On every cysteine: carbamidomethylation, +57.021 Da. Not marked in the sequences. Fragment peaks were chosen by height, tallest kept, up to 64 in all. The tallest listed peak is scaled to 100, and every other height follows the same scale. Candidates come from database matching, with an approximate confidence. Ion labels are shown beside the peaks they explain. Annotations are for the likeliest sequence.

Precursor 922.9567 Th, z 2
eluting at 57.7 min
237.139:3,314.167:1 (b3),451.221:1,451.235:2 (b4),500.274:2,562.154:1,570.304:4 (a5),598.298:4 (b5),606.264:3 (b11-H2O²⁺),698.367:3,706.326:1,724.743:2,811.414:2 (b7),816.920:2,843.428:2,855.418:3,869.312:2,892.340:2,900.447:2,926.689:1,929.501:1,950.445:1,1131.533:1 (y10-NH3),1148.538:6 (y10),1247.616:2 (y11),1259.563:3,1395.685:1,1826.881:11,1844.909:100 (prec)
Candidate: VDVHFVNSSDELNIEK [probable, 90%]
Mods: none; Monoisotopic mass: 1843.8952 Da; Matched intensity: 74%; Backbone bonds with an ion: 5 of 15; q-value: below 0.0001; From protein: Leucine--tRNA ligase (leuS, A5FMG2); Protein positions: 685-700; Organism: Flavobacterium johnsoniae; Precursor neutral mass: 1843.899 Da

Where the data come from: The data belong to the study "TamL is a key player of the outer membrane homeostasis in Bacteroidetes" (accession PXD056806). The material is from Flavobacterium johnsoniae. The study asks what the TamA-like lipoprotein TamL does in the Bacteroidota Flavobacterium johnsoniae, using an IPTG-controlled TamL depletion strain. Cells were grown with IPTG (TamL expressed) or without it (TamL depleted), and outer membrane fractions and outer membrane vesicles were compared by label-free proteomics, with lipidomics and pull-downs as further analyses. Sample conditions: medium: CYE medium. The protein sample was treated with trypsin for digestion. The measurements were made on timsTOF Pro.